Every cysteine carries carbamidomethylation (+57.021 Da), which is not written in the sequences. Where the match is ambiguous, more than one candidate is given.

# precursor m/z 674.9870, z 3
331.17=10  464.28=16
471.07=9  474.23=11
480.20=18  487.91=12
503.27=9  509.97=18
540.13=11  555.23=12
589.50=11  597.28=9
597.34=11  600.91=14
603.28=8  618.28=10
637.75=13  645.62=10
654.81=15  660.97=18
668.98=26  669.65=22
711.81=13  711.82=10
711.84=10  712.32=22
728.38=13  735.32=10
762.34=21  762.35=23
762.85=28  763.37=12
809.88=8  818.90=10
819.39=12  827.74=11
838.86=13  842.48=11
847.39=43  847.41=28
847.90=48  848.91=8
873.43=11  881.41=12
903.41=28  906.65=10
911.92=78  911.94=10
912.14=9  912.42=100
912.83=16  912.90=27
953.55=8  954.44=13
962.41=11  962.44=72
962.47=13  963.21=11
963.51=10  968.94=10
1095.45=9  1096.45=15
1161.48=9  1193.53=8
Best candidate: VTEGLTDVILY[+79.9663]HQPDDK
Probability correct: 90%
Other contenders: none
Chemical formula: C86H136N21O33P; Precursor mass error: +2.2 ppm; Share of listed intensity explained: 40%; From protein: Heterogeneous nuclear ribonucleoprotein Q (SYNCRIP, O60506); Neutral mass: 2021.939 Da
Fragment ions: p-H2O^3 = 668.98, y11^2 = 711.82, y12^2 = 762.34, y13-H2O^2 = 809.88, y14^2 = 847.39, y14^2+i = 847.90, b15^2 = 881.41, y15-NH3^2 = 903.41, y15^2 = 911.92, y15^2+i = 912.42, y16^2 = 962.44, y8 = 1095.45

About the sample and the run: Material from Homo sapiens was analysed. Sample details: strain: HEK293T; material: cell lysate; extract: TiO2 phosphopeptide enrichment. The sample was digested using trypsin.